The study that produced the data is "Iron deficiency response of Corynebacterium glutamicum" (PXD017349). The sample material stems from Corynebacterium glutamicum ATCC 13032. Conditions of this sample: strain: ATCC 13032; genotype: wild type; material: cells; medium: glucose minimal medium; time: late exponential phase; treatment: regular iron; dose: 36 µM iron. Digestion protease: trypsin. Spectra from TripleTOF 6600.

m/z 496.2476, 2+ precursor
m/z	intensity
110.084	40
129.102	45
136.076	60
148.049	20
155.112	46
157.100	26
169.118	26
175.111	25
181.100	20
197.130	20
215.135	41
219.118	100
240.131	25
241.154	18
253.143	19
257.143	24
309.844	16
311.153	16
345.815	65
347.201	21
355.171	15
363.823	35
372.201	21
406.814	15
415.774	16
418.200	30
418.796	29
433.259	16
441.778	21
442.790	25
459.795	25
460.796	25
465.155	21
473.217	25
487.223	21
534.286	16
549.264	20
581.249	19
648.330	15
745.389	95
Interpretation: M(+15.99)VPVSDATR
Confidence: very high, 99%
PTMs: oxidation on M1
Calculated mass: 990.4804 Da
Share of listed intensity explained: 21%
Backbone bonds with an ion: 4 of 8
Taxon: Corynebacterium glutamicum
Neutral mass: 990.481 Da
Ions assigned:
y3 347.201
y5 549.264
y6 648.330
y7 745.389
a2 219.118